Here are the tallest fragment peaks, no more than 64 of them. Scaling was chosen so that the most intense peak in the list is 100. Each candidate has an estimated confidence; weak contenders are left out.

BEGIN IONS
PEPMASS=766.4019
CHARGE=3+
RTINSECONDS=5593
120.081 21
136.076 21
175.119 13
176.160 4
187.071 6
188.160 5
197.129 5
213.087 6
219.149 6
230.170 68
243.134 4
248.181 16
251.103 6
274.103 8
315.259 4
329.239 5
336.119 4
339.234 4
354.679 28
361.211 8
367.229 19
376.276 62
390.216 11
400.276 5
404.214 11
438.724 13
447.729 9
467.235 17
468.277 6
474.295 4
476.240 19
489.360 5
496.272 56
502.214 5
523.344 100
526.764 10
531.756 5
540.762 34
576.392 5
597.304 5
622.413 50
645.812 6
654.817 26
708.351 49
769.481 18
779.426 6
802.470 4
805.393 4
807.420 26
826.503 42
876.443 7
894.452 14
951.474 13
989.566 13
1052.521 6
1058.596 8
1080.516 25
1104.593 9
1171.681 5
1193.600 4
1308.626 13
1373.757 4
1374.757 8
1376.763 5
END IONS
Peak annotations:
523.344,y2
230.170,intact tag
376.276,y1
496.272,b2
622.413,y3
708.351,b4
826.503,y5
540.762,b8++
354.679,b4++
807.420,b5
654.817,b10++
1080.516,b8
120.081,imm F
136.076,imm Y
476.240,b7++
367.229,b1
769.481,y4
467.235,b7-H2O++
894.452,b6
1308.626,b10
989.566,y6
951.474,b7
438.724,b6-H2O++
404.214,b5++
447.729,b6++
1104.593,y7
274.103,internal SGE
876.443,b6-H2O
1052.521,a8
187.071,internal GE
468.277,a2
779.426,a5
645.812,b10-H2O++
213.087,internal PD
597.304,b9++
531.756,b8-H2O++
336.119,internal DYG
1193.600,b9
339.234,a1
243.134,internal EL
Possible peptides: {"[TMT6plex]-HEPDVSGELDYGFVFK[TMT6plex]": 0.99}
Theoretical neutral mass: 2296.1781 Da
Mass error: +2.5 ppm
Explained intensity: 85%
Backbone bonds with an ion: 14 of 15
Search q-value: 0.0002
Protein: Putative hydroxypyruvate isomerase (Gip, P36951)
Location: 214-229
Species: Drosophila melanogaster

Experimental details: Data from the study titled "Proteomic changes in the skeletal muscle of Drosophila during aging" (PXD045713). This sample is of Drosophila melanogaster origin. The sample: run type: fraction series; strain: w1118; material: thorax (skeletal muscle), male; mixed conditions: age 1 week and 8 weeks; fraction: 15. Digestion protease: trypsin. Fragment spectra were generated by HCD and measured on Orbitrap Fusion.